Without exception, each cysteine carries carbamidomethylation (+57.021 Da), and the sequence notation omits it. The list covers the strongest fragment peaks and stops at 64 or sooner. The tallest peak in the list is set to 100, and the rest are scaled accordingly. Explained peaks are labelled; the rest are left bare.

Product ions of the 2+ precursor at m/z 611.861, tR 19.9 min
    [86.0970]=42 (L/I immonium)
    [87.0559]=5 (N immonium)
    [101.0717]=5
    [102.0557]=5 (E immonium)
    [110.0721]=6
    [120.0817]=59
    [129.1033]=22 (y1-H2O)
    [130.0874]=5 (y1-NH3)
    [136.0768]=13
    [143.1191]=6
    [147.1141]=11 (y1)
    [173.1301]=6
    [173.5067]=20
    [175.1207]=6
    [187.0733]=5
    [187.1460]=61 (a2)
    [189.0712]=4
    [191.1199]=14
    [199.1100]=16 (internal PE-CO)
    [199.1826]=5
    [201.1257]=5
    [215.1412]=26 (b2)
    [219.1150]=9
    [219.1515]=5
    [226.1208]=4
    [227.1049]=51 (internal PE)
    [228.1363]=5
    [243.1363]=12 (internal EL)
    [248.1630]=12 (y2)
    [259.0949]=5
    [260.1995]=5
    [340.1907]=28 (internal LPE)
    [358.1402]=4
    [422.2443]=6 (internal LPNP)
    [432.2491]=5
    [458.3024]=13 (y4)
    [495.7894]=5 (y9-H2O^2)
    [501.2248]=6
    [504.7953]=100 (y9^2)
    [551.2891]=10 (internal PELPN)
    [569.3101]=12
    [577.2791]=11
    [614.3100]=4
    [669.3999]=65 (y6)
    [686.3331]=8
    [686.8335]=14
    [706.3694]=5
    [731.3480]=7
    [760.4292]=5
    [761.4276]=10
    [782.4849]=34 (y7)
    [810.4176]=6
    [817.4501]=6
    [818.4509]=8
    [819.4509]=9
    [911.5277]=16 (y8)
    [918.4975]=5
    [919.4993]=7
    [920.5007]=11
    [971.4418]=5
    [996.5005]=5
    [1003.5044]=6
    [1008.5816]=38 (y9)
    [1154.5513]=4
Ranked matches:
- TLPELPNPITK 0.99
Mods: none
Formula: C56H95N13O17
Theoretical neutral mass: 1221.6969 Da
Intensity explained: 62%
Backbone bonds with an ion: 7 of 10
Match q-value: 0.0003
Species: Saccharomyces cerevisiae
Specificity: one end was not made by the enzyme
Order not shown by the fragments: T1-L2, P6-N7, P8-I9

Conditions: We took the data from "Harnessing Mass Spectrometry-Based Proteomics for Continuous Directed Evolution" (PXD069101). Sample: Saccharomyces cerevisiae. Conditions of this sample: method: nano C18 LC, Orbitrap Fusion DDA, label-free. The protein sample was treated with trypsin for digestion. The experiment used HCD for fragmentation.